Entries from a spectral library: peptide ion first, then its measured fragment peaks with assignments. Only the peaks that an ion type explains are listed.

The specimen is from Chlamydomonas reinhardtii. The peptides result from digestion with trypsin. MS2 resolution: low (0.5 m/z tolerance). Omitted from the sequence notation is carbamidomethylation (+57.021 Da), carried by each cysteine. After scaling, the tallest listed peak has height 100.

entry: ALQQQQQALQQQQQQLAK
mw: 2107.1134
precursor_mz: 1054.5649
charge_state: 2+
peaks:
  331.2: 7  # y3
  459.3: 11  # y4
  569.4: 16  # b5
  587.3: 17  # y5
  680.4: 13  # b6-17
  697.5: 24  # b6
  715.5: 32  # y6
  808.5: 19  # b7-17
  825.5: 41  # b7
  843.5: 50  # y7
  844.5: 16  # y7 isotope
  878.6: 12  # b8-18
  879.5: 15  # b8-17
  880.6: 9  # b8-17 isotope
  896.5: 42  # b8
  897.5: 13  # b8 isotope
  898.7: 31  # y15^2
  962.7: 37  # y16^2
  971.6: 91  # y8
  972.7: 35  # y8 isotope
  992.6: 28  # b9-17
  1009.6: 65  # b9
  1010.6: 22  # b9 isotope
  1082.7: 31  # y9-17
  1083.6: 13  # y9-17 isotope
  1099.6: 100  # y9
  1100.6: 32  # y9 isotope
  1120.7: 16  # b10-17
  1121.7: 7  # b10-17 isotope
  1137.7: 58  # b10
  1138.7: 18  # b10 isotope
  1195.7: 10  # y10-17
  1196.7: 8  # y10-17 isotope
  1212.8: 72  # y10
  1213.8: 36  # y10 isotope
  1248.8: 16  # b11-17
  1265.8: 36  # b11
  1283.8: 77  # y11
  1284.8: 36  # y11 isotope
  1376.8: 8  # b12-17
  1393.8: 30  # b12
  1411.9: 48  # y12
  1412.8: 16  # y12 isotope
  1504.9: 10  # b13-17
  1521.9: 23  # b13
  1522.9: 28  # y13-17
  1523.9: 8  # y13-17 isotope
  1539.9: 35  # y13
  1540.9: 13  # y13 isotope
  1649.9: 18  # b14
  1668.0: 13  # y14
  1778.0: 16  # b15
  1891.0: 15  # b16
Estimated probability: 0.99

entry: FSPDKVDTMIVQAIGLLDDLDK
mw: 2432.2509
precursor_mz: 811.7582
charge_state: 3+
peaks:
  490.3: 10  # y4
  605.3: 44  # y5
  606.4: 13  # y5 isotope
  617.3: 6  # b11^2
  681.6: 26  # b12^2
  717.1: 100  # b13^2
  773.7: 62  # b14^2
  831.5: 28  # y7
  832.5: 14  # y7 isotope
  849.7: 12  # b16-18^2
  858.7: 30  # b16^2
  888.6: 91  # y8
  889.6: 45  # y8 isotope
  915.4: 41  # b17^2
  972.8: 24  # b18^2
  1001.7: 32  # y9
  1002.7: 22  # y9 isotope
  1030.4: 9  # b19^2
  1072.7: 17  # y10
  1073.7: 13  # y10 isotope
  1086.6: 10  # b20^2
  1144.4: 23  # b21^2
  1200.7: 8  # y11
Estimated probability: 0.99

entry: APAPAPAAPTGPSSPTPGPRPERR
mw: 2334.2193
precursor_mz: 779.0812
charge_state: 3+
peaks:
  240.1: 4  # b3
  337.2: 4  # b4
  408.2: 14  # b5
  409.2: 3  # b5 isotope
  557.0: 20  # y4
  557.8: 7  # y4 isotope
  576.1: 3  # b7
  643.3: 55  # y19^3
  647.4: 6  # b8
  693.5: 16  # y21-18^3
  699.5: 100  # y21^3
  723.2: 41  # y22^3
  755.6: 10  # y23^3
  845.1: 54  # y16^2
  880.6: 16  # y17^2
  955.7: 10  # y19-18^2 or y19-17^2
  964.6: 73  # y19^2 or y8
  1000.1: 10  # y20^2
  1048.7: 67  # y21^2
  1081.2: 16  # b23^2
  1084.3: 36  # y22^2
Estimated probability: 0.99